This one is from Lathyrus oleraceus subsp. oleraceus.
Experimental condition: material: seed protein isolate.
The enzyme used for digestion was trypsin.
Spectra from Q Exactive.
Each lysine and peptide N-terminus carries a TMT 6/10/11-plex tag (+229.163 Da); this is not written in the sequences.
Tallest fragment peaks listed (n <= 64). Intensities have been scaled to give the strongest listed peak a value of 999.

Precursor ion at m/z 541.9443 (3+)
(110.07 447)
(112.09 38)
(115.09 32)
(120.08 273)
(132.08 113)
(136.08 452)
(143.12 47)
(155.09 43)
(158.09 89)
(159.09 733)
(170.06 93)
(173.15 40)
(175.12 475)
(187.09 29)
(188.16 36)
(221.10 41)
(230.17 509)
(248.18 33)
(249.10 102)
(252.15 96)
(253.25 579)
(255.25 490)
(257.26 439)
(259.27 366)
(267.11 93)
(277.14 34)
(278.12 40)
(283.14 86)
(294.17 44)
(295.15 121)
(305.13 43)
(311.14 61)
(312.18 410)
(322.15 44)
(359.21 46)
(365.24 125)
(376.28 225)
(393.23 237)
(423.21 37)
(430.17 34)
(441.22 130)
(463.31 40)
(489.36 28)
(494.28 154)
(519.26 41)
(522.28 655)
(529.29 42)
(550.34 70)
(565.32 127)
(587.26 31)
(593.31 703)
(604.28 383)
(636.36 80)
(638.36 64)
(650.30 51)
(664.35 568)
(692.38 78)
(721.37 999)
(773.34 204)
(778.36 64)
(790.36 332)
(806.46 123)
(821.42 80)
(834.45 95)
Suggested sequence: YEAAGIWYEHR (prob. 99%)
Modifications: only the fixed ones | Formula: C73[13C]4H107N18[15N]O20 | Calculated monoisotopic mass: 1622.8044 Da | Mass error: +4.1 ppm | Intensity explained: 69% | Cleavages seen: 10 of 10 | Observed mass: 1622.811 Da | Order not shown by the fragments: none
Explained peaks:
(110.07 447) = imm. H
(112.09 38) = imm. R-17
(115.09 32) = unknown
(120.08 273) = unknown
(132.08 113) = unknown
(136.08 452) = imm. Y
(143.12 47) = unknown
(155.09 43) = unknown
(158.09 89) = y1-17
(159.09 733) = imm. W
(170.06 93) = unknown
(173.15 40) = unknown
(175.12 475) = y1
(187.09 29) = unknown
(188.16 36) = unknown
(221.10 41) = unknown
(230.17 509) = cleaved tag
(248.18 33) = unknown
(249.10 102) = int(EH-18)
(252.15 96) = unknown
(253.25 579) = unknown
(255.25 490) = unknown
(257.26 439) = unknown
(259.27 366) = unknown
(267.11 93) = int(EH)
(277.14 34) = unknown
(278.12 40) = unknown
(283.14 86) = unknown
(294.17 44) = y2-18
(295.15 121) = y2-17
(305.13 43) = unknown
(311.14 61) = unknown
(312.18 410) = y2
(322.15 44) = unknown
(359.21 46) = unknown
(365.24 125) = a1
(376.28 225) = unknown
(393.23 237) = b1
(423.21 37) = y3-18
(430.17 34) = int(YEH)
(441.22 130) = y3
(463.31 40) = unknown
(489.36 28) = unknown
(494.28 154) = a2
(519.26 41) = unknown
(522.28 655) = b2
(529.29 42) = unknown
(550.34 70) = unknown
(565.32 127) = a3
(587.26 31) = y4-17
(593.31 703) = b3
(604.28 383) = y4
(636.36 80) = a4
(638.36 64) = unknown
(650.30 51) = unknown
(664.35 568) = b4
(692.38 78) = unknown
(721.37 999) = b5
(773.34 204) = y5-17
(778.36 64) = unknown
(790.36 332) = y5
(806.46 123) = a6
(821.42 80) = unknown
(834.45 95) = b6